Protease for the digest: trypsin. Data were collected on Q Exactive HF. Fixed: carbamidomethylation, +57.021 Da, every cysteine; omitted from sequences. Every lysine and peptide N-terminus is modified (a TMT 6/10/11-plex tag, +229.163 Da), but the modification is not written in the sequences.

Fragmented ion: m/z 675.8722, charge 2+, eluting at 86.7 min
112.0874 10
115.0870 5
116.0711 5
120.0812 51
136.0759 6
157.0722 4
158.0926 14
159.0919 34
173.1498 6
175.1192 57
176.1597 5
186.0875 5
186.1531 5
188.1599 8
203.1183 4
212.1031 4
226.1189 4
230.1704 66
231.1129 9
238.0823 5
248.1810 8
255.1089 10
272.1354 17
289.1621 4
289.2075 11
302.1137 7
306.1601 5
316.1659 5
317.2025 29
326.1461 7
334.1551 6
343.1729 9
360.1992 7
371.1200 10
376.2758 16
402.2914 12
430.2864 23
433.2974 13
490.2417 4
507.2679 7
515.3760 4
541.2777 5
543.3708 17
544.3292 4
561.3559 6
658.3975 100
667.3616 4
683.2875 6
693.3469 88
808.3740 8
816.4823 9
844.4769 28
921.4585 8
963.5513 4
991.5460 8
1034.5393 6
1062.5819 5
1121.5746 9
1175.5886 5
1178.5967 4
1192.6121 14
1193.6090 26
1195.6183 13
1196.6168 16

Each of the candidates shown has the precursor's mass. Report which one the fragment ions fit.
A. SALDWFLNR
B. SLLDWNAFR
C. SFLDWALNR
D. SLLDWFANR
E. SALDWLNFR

D, peptide SLLDWFANR.

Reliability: secure, 99%
What each peak is: 658.3975 = b4+, 693.3469 = y5+, 230.1704 = tag ion, 175.1192 = y1+, 120.0812 = imm(F), 159.0919 = imm(W), 317.2025 = b1+, 844.4769 = b5+, 430.2864 = b2+, 543.3708 = b3+, 272.1354 = y2-NH3+, 158.0926 = y1-NH3+, 402.2914 = a2+, 289.2075 = a1+, 112.0874 = imm(R-NH3), 816.4823 = a5+, 343.1729 = y3-NH3+, 991.5460 = b6+, 808.3740 = y6+, 921.4585 = y7+, 302.1137 = int. DW, 360.1992 = y3+, 507.2679 = y4+, 1034.5393 = y8+, 334.1551 = int. WF, 306.1601 = int. WF-CO, 186.0875 = int. AN, 1062.5819 = b7+, 963.5513 = a6+, 490.2417 = y4-NH3+, 289.1621 = y2+, 667.3616 = parent-NH3++, 515.3760 = a3+